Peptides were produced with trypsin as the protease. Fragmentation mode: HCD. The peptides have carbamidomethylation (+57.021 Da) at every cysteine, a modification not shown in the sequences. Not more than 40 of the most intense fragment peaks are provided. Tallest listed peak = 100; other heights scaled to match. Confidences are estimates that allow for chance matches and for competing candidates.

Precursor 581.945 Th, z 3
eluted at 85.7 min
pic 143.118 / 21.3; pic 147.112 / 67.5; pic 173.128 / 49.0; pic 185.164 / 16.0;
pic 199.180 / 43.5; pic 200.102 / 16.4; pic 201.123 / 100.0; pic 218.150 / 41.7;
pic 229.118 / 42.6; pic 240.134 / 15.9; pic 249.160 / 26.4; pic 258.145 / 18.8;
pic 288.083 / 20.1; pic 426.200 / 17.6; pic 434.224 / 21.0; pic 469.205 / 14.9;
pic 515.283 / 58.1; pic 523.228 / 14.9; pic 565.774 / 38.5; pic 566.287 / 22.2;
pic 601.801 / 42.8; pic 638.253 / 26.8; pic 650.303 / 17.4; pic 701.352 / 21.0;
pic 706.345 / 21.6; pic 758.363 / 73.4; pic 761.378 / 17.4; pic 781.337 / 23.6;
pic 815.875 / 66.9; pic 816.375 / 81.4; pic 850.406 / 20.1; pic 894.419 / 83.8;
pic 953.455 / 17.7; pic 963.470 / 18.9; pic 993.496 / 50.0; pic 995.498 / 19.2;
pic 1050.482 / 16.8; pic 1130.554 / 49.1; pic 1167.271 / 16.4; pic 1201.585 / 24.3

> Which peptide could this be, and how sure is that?
IN(deam)DGAAAHVLMSESEAK (almost certain, 99%)

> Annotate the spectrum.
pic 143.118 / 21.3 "unassigned"; pic 147.112 / 67.5 "y1"; pic 173.128 / 49.0 "unassigned"; pic 185.164 / 16.0 "unassigned";
pic 199.180 / 43.5 "unassigned"; pic 200.102 / 16.4 "int GAA"; pic 201.123 / 100.0 "a2"; pic 218.150 / 41.7 "y2";
pic 229.118 / 42.6 "b2"; pic 240.134 / 15.9 "unassigned"; pic 249.160 / 26.4 "unassigned"; pic 258.145 / 18.8 "unassigned";
pic 288.083 / 20.1 "int N(deam)DG"; pic 426.200 / 17.6 "unassigned"; pic 434.224 / 21.0 "y4"; pic 469.205 / 14.9 "unassigned";
pic 515.283 / 58.1 "unassigned"; pic 523.228 / 14.9 "unassigned"; pic 565.774 / 38.5 "y10^2"; pic 566.287 / 22.2 "unassigned";
pic 601.801 / 42.8 "unassigned"; pic 638.253 / 26.8 "unassigned"; pic 650.303 / 17.4 "y6"; pic 701.352 / 21.0 "unassigned";
pic 706.345 / 21.6 "unassigned"; pic 758.363 / 73.4 "y15^2"; pic 761.378 / 17.4 "unassigned"; pic 781.337 / 23.6 "y7";
pic 815.875 / 66.9 "y16^2"; pic 816.375 / 81.4 "y16^2 13C"; pic 850.406 / 20.1 "b9"; pic 894.419 / 83.8 "y8";
pic 953.455 / 17.7 "unassigned"; pic 963.470 / 18.9 "unassigned"; pic 993.496 / 50.0 "y9"; pic 995.498 / 19.2 "unassigned";
pic 1050.482 / 16.8 "unassigned"; pic 1130.554 / 49.1 "y10"; pic 1167.271 / 16.4 "unassigned"; pic 1201.585 / 24.3 "y11"

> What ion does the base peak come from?
The ion a2 gives the peak at m/z 201.123; it corresponds to the first 2 residues (IN), charge 1+, minus CO.

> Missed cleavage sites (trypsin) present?
Count: 0.